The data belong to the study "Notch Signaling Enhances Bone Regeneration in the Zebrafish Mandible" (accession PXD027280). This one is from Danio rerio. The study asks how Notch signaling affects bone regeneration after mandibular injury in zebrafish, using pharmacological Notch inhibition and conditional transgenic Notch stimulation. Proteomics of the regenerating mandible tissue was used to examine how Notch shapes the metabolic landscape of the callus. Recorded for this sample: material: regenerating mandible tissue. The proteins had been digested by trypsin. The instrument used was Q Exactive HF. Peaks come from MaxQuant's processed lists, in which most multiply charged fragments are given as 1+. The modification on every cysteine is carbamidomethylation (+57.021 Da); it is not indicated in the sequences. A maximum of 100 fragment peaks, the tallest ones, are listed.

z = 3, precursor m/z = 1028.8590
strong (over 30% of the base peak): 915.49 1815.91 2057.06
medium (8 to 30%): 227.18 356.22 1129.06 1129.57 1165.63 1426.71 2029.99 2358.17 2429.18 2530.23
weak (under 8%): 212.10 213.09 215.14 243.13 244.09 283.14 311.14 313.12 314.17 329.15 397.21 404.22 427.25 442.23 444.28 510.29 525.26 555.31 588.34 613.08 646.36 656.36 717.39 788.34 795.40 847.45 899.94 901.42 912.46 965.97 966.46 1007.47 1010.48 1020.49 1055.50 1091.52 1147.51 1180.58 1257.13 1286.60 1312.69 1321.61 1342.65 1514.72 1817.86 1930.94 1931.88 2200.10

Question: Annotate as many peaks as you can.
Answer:
404.22: y(3)+ +TQR
588.34: y(5)+ +IA
717.39: y(6)+ +E
915.49: y(8)+ +PT
1165.63: y(10)+ +HL
1312.69: y(11)+ +F
795.40: y(13)++ +YN
1815.91: y(15)+ +PE
1930.94: y(16)+ +D
965.97: y(16)++
2029.99: y(17)+ +V
2200.10: y(19)+ +GI
1129.06: y(20)++ +G
2358.17: y(21)+ +T
2429.18: y(22)+ +A
2530.23: y(23)+ +T
227.18: b(2)+ +LL
356.22: b(3)+ +E
427.25: b(4)+ +A
555.31: b(5)+ +Q
656.36: b(6)+ +T
899.94: y(15)-NH3++
1257.13: y(23)-NH3++
1020.49: b(19)-NH3++
213.09: int DP
215.14: int LE-CO
243.13: int LE
311.14: int EAQ-H2O
314.17: int LEA
329.15: int EAQ
442.23: int LEAQ
788.34: int PEYNFH

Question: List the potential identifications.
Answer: LLEAQTATGGIVDPEYNFHLPTEIATQR
Est. probability: 0.99
Also possible: none

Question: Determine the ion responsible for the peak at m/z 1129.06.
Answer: You are looking at y(20)++ at m/z 1129.06, which corresponds to the last 20 residues (GGIVDPEYNFHLPTEIATQR), charge 2+.